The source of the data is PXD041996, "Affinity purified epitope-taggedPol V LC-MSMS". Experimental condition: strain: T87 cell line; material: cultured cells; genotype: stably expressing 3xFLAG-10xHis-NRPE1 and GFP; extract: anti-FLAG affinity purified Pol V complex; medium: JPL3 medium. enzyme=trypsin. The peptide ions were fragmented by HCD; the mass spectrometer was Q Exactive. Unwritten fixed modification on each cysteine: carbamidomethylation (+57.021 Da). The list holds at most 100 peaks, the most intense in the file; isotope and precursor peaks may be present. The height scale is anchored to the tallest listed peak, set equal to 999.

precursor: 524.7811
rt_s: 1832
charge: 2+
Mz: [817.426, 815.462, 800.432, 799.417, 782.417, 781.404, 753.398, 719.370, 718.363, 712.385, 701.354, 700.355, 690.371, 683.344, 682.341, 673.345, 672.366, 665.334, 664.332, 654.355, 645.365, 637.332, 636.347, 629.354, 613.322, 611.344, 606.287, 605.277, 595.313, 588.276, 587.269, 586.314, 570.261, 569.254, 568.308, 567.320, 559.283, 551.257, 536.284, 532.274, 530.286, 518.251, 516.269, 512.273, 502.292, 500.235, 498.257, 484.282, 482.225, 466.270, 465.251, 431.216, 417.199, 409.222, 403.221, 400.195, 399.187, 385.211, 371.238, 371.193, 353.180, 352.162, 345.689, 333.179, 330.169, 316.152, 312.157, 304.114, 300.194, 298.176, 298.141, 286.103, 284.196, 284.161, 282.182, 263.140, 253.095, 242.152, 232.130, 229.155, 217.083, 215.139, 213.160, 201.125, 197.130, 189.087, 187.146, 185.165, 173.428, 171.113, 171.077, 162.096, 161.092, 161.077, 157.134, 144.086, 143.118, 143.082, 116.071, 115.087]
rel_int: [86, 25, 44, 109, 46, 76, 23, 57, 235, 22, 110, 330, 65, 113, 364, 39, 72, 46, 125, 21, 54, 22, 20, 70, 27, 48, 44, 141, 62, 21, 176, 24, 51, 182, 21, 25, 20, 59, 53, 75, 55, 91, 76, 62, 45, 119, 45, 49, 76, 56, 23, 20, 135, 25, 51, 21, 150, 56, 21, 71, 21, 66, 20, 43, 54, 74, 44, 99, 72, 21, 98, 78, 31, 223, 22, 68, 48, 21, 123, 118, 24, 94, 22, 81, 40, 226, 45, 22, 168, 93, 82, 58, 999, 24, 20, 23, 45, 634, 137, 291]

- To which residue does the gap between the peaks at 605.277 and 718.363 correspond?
  The spacing of 113.086 matches leucine or isoleucine (L/I), whose residue mass is 113.084.

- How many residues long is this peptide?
  Number of residues: 11.

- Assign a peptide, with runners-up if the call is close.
  STLTDSLVAAA
Certainty: 0.99
Lower-ranked matches: none

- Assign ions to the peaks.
  y2-H2O+	143.082
y2-H2O+ iso1	144.086
y2+	161.092
y2+ iso1	162.096
b2-H2O+	171.077
b2+	189.087
y3+	232.130
internal-VAA	242.152
internal-SLV-H2O	282.182
b3-H2O+	284.161
internal-LVA	284.196
internal-TDS-H2O	286.103
internal-DSL-H2O	298.141
internal-SLV	300.194
internal-TDS	304.114
internal-LTD-H2O	312.157
internal-DSL	316.152
internal-LTD	330.169
b4-H2O+	385.211
b4+	403.221
internal-LTDS	417.199
internal-TLTD	431.216
b5-H2O+	500.235
p-NH3++	516.269
b5+	518.251
b6-H2O+	587.269
b6-H2O+ iso1	588.276
b6+	605.277
a7+	690.371
b7-H2O+	700.355
b7-H2O+ iso1	701.354
b7+	718.363
b7+ iso1	719.370
b8-H2O+	799.417
b8+	817.426